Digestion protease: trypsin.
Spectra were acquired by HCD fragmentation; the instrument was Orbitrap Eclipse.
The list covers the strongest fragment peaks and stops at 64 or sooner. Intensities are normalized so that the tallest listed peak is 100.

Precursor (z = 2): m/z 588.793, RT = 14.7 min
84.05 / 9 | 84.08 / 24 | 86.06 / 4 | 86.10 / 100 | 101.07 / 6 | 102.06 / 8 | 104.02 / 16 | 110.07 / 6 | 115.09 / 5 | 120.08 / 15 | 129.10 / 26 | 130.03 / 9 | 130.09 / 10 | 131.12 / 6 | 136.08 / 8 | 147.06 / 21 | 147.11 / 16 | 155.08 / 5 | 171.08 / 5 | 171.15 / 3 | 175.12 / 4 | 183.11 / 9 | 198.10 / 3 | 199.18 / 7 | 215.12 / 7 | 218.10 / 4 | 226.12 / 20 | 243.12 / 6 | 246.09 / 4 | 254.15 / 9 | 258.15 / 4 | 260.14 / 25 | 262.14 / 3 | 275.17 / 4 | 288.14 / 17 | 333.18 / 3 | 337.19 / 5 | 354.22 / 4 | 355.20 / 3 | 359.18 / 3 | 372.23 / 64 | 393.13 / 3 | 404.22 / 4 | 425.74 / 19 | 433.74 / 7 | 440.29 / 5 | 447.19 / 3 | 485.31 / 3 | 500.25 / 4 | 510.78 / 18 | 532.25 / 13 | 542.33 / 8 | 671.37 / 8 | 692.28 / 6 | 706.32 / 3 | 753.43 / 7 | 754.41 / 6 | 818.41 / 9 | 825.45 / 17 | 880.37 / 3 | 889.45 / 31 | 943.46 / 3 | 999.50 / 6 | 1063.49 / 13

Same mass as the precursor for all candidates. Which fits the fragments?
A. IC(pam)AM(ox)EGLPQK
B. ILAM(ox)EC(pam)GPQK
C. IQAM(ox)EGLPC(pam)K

Answer: A, IC(pam)AM(ox)EGLPQK. Matched b and y fragment ions: 13 for A, 5 for B and 3 for C.

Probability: 90%
What each peak is: 84.05 imm(E-H2O), 84.08 imm(K-NH3), 86.10 imm(L/I), 101.07 imm(Q), 102.06 imm(E), 129.10 y1-H2O, 130.09 y1-NH3, 147.11 y1, 218.10 internal C(pam)A-CO, 226.12 internal PQ, 246.09 internal C(pam)A, 258.15 y2-NH3, 260.14 a2, 275.17 y2, 288.14 b2, 354.22 y3-H2O, 355.20 y3-NH3, 359.18 b3, 372.23 y3, 393.13 internal C(pam)AM(ox), 447.19 internal M(ox)EGL, 485.31 y4, 500.25 y9-CH4SO^2, 532.25 y9^2, 542.33 y5, 671.37 y6, 692.28 b6, 754.41 y7-CH4SO, 818.41 y7, 825.45 y8-CH4SO, 889.45 y8, 999.50 y9-CH4SO, 1063.49 y9